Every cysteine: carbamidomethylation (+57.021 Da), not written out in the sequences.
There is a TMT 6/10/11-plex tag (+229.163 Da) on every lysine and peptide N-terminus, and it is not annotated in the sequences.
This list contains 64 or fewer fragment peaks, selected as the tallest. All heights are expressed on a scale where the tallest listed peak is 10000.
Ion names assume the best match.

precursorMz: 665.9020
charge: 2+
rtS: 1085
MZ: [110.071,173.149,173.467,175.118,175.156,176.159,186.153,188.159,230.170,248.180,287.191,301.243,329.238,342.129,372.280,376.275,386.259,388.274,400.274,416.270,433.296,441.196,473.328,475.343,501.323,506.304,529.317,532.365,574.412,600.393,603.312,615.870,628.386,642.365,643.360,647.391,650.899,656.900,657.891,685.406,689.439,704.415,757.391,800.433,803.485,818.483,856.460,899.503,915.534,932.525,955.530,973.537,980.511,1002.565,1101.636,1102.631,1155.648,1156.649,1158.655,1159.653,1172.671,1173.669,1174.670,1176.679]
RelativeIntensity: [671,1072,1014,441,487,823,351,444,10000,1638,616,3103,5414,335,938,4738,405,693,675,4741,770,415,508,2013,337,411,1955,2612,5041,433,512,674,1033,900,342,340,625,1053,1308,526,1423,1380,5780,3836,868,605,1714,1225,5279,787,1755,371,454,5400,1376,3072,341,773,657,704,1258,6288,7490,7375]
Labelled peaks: 376.28 y1 +K; 475.34 y2 +V; 574.41 y3 +V; 689.44 y4 +D; 818.48 y5 +E; 915.53 y6 +P; 1002.57 y7 +S; 329.24 b1 +V; 416.27 b2 +S; 642.37 b4 +PE; 757.39 b5 +D; 856.46 b6 +V; 955.53 b7 +V; 301.24 a1; 388.27 a2; 656.90 p-18^2; 342.13 int PED; 441.20 int PEDV; 230.17 cleaved tag
Best match: VSPEDVVK (confident)
Modified residues: only the fixed ones
Formula: C54[13C]8H105N11[15N]2O18
Calculated monoisotopic mass: 1329.7910 Da
Precursor error: -1.1 ppm
Bonds covered: 7 of 7
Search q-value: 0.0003
Protein match: Eukaryotic translation initiation factor 2 subunit alpha (CTHT_0032740, G0S597)
Residues: 90-97
Observed mass: 1329.789 Da
Residues the ladder does not order: none

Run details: The origin of the sample is Thermochaetoides thermophila. Experimental condition: strain: CGMCC 3.17990; material: mycelium; medium: CCM medium; time: 3 days growth; temperature: 30, 50 and 55 °C mixed in one TMT set; fraction: 12. Digestion was done with trypsin. How were the spectra acquired? On Q Exactive Plus, using HCD.